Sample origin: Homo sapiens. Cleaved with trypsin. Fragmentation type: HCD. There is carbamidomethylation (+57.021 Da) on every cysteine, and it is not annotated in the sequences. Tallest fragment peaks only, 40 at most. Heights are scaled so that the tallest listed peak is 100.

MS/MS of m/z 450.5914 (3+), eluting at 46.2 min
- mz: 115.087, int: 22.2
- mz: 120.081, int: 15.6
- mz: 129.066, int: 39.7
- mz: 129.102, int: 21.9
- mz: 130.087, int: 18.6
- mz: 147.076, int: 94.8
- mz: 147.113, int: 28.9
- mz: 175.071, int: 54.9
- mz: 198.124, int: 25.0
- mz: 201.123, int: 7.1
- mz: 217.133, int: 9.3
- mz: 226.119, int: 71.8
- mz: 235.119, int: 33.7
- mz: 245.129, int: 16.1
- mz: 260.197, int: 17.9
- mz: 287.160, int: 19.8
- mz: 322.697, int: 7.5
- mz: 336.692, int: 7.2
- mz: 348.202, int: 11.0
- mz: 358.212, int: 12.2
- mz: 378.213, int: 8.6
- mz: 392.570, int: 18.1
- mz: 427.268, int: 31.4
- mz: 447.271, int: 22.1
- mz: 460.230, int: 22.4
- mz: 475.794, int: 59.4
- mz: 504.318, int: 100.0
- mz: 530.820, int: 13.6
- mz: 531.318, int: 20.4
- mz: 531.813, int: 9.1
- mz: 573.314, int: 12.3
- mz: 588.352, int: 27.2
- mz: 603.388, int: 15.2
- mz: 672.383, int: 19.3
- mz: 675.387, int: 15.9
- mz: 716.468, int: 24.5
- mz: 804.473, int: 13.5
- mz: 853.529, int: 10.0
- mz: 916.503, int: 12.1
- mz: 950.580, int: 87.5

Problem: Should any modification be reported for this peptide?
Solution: Modifications to report: none.

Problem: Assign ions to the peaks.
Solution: {"147.113": "y1", "260.197": "y2", "504.318": "y4", "603.388": "y5", "716.468": "y6", "853.529": "y7", "427.268": "y7 2+", "950.580": "y8", "475.794": "y8 2+", "588.352": "y10 2+", "392.570": "y10 3+", "175.071": "b2", "129.102": "y1-H2O", "130.087": "y1-NH3", "147.076": "a2", "675.387": "parent 2+", "198.124": "PQ-CO internal", "217.133": "PF-CO internal", "226.119": "PQ internal", "235.119": "PH internal", "245.129": "PF internal", "348.202": "PHL internal", "358.212": "PFL internal", "447.271": "PHLV internal", "460.230": "PQPH internal", "573.314": "PQPHL internal", "672.383": "PQPHLV internal", "120.081": "imm(F)"}

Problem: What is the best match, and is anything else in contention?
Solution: SSPQPHLVPFLK (prob. 0.99)